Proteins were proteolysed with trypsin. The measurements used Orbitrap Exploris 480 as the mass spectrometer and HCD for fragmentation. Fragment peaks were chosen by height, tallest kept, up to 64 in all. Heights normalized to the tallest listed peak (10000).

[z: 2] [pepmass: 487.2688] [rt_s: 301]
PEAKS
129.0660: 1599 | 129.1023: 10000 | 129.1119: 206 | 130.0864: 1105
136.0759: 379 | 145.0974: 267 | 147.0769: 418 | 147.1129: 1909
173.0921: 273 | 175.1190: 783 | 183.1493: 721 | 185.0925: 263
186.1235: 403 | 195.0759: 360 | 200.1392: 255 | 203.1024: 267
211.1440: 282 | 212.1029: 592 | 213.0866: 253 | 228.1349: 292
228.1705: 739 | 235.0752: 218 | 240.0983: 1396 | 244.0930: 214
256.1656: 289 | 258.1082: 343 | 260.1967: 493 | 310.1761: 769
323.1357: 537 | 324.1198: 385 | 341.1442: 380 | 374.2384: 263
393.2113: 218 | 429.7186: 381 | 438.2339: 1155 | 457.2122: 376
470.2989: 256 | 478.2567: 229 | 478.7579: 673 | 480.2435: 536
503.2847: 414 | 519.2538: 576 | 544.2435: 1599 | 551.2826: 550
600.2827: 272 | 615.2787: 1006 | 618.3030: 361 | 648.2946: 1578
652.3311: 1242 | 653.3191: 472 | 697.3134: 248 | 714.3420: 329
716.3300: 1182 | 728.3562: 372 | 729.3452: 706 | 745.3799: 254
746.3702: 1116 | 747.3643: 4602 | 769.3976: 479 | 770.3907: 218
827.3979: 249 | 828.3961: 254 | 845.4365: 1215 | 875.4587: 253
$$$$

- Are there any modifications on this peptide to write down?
  No reportable modification.

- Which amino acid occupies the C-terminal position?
  Lysine, written K.

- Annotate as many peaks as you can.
  - 147.1129: y1 +K
- 260.1967: y2 +L
- 374.2384: y3 +N
- 503.2847: y4 +E
- 746.3702: y6 +QD
- 845.4365: y7 +V
- 228.1705: b2 +KV
- 714.3420: b6
- 129.1023: y1-18
- 130.0864: y1-17
- 728.3562: y6-18
- 729.3452: y6-17
- 211.1440: b2-17
- 697.3134: b6-17
- 478.7579: precursor-17^2

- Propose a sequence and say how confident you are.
  KVQDENLK
Reliability: near certain

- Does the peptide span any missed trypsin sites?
  Missed cleavage count: 1; located after K1.

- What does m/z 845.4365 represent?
  Peak at m/z 845.4365, assigned y7: the last 7 residues (VQDENLK), charge 1+.